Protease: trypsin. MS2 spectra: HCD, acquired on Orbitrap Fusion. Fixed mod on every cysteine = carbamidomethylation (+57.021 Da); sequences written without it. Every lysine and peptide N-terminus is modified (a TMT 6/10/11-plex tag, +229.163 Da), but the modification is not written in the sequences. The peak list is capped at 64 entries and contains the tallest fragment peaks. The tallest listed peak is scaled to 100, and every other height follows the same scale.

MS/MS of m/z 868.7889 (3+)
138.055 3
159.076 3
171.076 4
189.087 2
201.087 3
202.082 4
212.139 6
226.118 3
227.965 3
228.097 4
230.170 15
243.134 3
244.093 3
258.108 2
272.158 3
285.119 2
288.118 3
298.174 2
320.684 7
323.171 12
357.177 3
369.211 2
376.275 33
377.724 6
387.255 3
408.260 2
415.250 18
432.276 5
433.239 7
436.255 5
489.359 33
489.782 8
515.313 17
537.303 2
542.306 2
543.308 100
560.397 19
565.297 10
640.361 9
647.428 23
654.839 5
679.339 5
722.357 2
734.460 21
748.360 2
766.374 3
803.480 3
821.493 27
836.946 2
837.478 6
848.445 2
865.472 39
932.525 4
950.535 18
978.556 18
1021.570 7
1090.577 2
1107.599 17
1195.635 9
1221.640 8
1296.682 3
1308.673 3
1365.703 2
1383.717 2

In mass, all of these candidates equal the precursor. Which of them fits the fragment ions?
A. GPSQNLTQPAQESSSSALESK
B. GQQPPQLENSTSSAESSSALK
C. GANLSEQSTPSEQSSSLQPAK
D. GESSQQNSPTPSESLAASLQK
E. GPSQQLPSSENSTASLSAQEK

B fits best. Matched b and y ions stand at 2 for A, 19 for B, 1 for C, 1 for D and 1 for E.

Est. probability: 99%
Fragment ions: 159.076 (int SA), 171.076 (int ST-H2O), 189.087 (int ST), 201.087 (int AE), 202.082 (int NS), 226.118 (int QP), 230.170 (whole tag), 243.134 (int LE), 244.093 (int EN), 272.158 (int SAL), 288.118 (int SAE), 323.171 (int QPP), 357.177 (int LEN), 376.275 (y1), 387.255 (a2), 415.250 (b2), 436.255 (int PPQL), 489.359 (y2), 515.313 (a3), 543.308 (b3), 560.397 (y3), 565.297 (int PPQLE), 640.361 (b4), 647.428 (y4), 679.339 (int PPQLEN), 734.460 (y5), 803.480 (y6-H2O), 821.493 (y6), 837.478 (a6), 848.445 (b6-NH3), 865.472 (b6), 932.525 (y7-H2O), 950.535 (y7), 978.556 (b7), 1021.570 (y8), 1090.577 (b8-NH3), 1107.599 (b8), 1195.635 (y10), 1221.640 (b9), 1296.682 (y11), 1308.673 (b10), 1365.703 (y12-H2O), 1383.717 (y12)